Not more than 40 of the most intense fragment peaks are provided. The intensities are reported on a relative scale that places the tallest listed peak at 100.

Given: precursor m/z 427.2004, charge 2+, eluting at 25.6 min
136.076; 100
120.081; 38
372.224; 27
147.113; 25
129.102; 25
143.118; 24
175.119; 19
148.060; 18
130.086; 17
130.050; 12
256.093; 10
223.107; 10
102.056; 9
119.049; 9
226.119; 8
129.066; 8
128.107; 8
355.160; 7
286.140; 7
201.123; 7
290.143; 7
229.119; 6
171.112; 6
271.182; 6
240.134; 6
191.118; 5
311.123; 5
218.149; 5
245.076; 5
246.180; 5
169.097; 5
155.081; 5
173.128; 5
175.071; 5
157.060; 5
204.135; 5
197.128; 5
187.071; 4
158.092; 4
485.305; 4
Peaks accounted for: 102.056 imm E, 130.050 y1-H2O, 136.076 imm Y, 143.118 a2, 148.060 y1, 171.112 b2, 286.140 b3, 311.123 y2
Candidate sequences:
1) AVDASVYE | 0.85
2) other | 0.15
Modified residues: none | Elemental formula: C37H56N8O15 | Calculated mass: 852.3865 Da | Mass error: -0.3 ppm | Share of listed intensity explained: 37% | Protein match: Nucleoside diphosphate kinase (PTTT1_LOCUS5906, A0A8J9X075) | Species: Phaeodactylum tricornutum | Neutral mass: 852.386 Da | Order not shown by the fragments: A1-V2, A4-V6

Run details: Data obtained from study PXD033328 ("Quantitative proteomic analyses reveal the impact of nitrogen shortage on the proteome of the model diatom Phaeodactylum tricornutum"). Species: Phaeodactylum tricornutum. 20 µg protein stacked in NuPAGE gel, in-gel trypsin digestion, tip-based strong cation exchange into 4 fractions, C18 desalting; nanoLC (Reprosil C18, 140 min gradient) on Q Exactive HF, data-dependent MS/MS. Peptides were generated by digestion with trypsin. Fragment spectra were generated by HCD and measured on Q Exactive HF.